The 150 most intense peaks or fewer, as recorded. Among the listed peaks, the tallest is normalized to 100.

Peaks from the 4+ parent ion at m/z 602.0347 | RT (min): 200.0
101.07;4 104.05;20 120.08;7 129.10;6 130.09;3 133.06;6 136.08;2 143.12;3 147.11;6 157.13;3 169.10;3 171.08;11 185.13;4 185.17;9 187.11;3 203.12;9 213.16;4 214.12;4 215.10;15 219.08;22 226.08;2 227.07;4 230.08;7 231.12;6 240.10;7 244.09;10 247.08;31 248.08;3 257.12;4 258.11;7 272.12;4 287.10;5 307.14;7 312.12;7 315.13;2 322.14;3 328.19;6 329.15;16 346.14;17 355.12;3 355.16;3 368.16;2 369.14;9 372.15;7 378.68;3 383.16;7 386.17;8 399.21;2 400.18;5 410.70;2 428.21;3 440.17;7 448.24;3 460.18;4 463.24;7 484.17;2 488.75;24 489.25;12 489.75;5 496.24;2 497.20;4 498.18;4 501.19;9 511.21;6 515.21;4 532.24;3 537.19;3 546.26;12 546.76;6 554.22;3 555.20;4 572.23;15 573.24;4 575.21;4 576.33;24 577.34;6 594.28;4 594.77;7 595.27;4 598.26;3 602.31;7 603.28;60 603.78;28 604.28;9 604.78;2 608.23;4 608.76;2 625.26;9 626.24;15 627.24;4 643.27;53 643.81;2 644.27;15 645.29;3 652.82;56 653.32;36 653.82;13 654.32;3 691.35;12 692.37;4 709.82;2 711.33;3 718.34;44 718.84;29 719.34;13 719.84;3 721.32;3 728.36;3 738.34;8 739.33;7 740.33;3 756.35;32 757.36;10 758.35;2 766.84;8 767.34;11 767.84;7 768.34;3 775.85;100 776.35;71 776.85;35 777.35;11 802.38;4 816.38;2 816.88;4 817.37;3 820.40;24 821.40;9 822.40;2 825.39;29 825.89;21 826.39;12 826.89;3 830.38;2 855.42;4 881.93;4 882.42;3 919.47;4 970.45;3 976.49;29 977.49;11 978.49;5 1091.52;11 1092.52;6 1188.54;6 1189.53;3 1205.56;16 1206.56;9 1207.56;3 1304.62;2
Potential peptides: {"DQQEAALVDMVNDGVEDLRC(cam)K": 0.99}
Chemical formula: C97H161N29O38S2; Monoisotopic mass: 2404.0999 Da; Mass error: +4.1 ppm; Intensity explained: 83%; Protein's organism: Homo sapiens; Neutral mass: 2404.110 Da; Stretches of unproven order: D1-Q2
Peak assignments:
  101.07 immonium Q
  104.05 immonium M
  129.10 y1-H2O+
  130.09 y1-NH3+
  147.11 y1+
  157.13 internal AL-CO
  185.13 internal AL
  185.17 internal LV-CO
  187.11 internal VD-CO
  203.12 internal MV-CO
  213.16 internal LV
  214.12 internal VN
  215.10 internal VD
  219.08 internal DM-CO
  226.08 b2-H2O+
  227.07 b2-NH3+
  230.08 internal ND
  231.12 internal MV
  240.10 internal QE-H2O
  244.09 b2+
  247.08 internal DM
  248.08 internal DM 13C
  257.12 internal QQ
  258.11 internal QE
  272.12 internal EAA
  287.10 internal NDG
  307.14 y2+
  328.19 internal LVD
  329.15 internal QEA
  346.14 internal VDM
  355.12 b3-NH3+
  368.16 internal QQE-H2O
  372.15 b3+
  386.17 internal QQE
  400.18 internal QEAA
  410.70 y6++
  460.18 internal DMVN
  463.24 y3+
  484.17 b4-NH3+
  488.75 y8++
  489.25 y8++ 13C
  489.75 y8++ 13C2
  501.19 b4+
  546.26 y9++
  546.76 y9++ 13C
  554.22 b5-H2O+
  555.20 b5-NH3+
  572.23 b5+
  573.24 b5+ 13C
  576.33 y4+
  577.34 y4+ 13C
  594.28 y10-H2O++
  594.77 y10-NH3++
  625.26 b6-H2O+
  626.24 b6-NH3+
  627.24 b6-NH3+ 13C
  643.27 b6+
  643.81 y11-H2O++
  644.27 b6+ 13C
  652.82 y11++
  653.32 y11++ 13C
  653.82 y11++ 13C2
  654.32 y11++ 13C3
  691.35 y5+
  709.82 y12-NH3++
  718.34 y12++
  718.84 y12++ 13C
  719.34 y12++ 13C2
  719.84 y12++ 13C3
  728.36 a7+
  738.34 b7-H2O+
  739.33 b7-NH3+
  740.33 b7-NH3+ 13C
  756.35 b7+
  757.36 b7+ 13C
  766.84 y13-H2O++
  767.34 y13-NH3++
  767.84 y13-NH3++ 13C
  768.34 y13-NH3++ 13C2
  775.85 y13++
  776.35 y13++ 13C
  776.85 y13++ 13C2
  777.35 y13++ 13C3
  802.38 y6-H2O+
  816.38 y14-H2O++
  816.88 y14-H2O++ 13C
  820.40 y6+
  821.40 y6+ 13C
  825.39 y14++
  825.89 y14++ 13C
  826.39 y14++ 13C2
  826.89 y14++ 13C3
  855.42 b8+
  881.93 y15++
  919.47 y7+
  970.45 b9+
  976.49 y8+
  977.49 y8+ 13C
  978.49 y8+ 13C2
  1091.52 y9+
  1092.52 y9+ 13C
  1188.54 y10-NH3+
  1205.56 y10+
  1206.56 y10+ 13C
  1207.56 y10+ 13C2
  1304.62 y11+

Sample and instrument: The origin of the sample is Homo sapiens. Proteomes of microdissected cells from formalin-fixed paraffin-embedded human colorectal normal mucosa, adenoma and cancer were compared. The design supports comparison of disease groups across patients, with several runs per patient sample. The sample: material: colorectal tissue, microdissected cells (FFPE); clinical group: adenoma. Protease: trypsin. Fragmented using HCD.